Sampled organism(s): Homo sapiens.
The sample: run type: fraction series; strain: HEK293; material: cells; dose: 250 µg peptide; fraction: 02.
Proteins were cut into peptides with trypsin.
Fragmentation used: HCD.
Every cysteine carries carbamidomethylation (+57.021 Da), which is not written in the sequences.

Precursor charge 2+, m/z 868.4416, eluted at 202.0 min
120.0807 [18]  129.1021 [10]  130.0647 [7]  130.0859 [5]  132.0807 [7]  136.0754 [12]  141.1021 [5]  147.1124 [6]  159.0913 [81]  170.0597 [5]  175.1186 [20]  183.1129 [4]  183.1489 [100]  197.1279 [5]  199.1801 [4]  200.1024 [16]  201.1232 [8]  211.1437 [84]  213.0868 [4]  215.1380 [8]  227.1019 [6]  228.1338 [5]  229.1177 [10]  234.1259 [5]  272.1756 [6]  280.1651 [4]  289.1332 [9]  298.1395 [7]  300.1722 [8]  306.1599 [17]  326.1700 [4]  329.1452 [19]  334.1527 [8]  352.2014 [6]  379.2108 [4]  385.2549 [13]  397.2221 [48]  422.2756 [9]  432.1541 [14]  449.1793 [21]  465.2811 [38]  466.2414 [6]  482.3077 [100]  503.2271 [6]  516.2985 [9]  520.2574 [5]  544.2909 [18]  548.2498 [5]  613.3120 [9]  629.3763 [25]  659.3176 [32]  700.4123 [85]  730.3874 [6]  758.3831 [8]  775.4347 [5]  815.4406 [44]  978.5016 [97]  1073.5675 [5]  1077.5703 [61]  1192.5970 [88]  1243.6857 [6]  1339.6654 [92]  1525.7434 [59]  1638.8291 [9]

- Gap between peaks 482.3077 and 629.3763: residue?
  Here the gap is 147.0686, a match for phenylalanine (F) with its residue mass of 147.0684.

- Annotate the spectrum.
  - 175.1186: y1
- 385.2549: y3
- 482.3077: y4
- 629.3763: y5
- 700.4123: y6
- 815.4406: y7
- 978.5016: y8
- 1077.5703: y9
- 1192.5970: y10
- 1339.6654: y11
- 1525.7434: y12
- 1638.8291: y13
- 211.1437: b2
- 397.2221: b3
- 544.2909: b4
- 659.3176: b5
- 758.3831: b6
- 465.2811: y4-NH3
- 379.2108: b3-H2O
- 183.1489: a2
- 516.2985: a4
- 730.3874: a6
- 272.1756: int(LW-CO)
- 300.1722: int(LW)
- 306.1599: int(WF-CO)
- 334.1527: int(WF)
- 449.1793: int(WFD)
- 548.2498: int(WFDV)
- 120.0807: Imm-F
- 136.0754: Imm-Y
- 159.0913: Imm-W

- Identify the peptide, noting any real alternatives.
  1. PLWFDVYDAFPPLR | 0.99

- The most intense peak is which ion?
  The identity of the m/z 183.1489 peak is a2: the first 2 residues (PL), charge 1+, minus CO.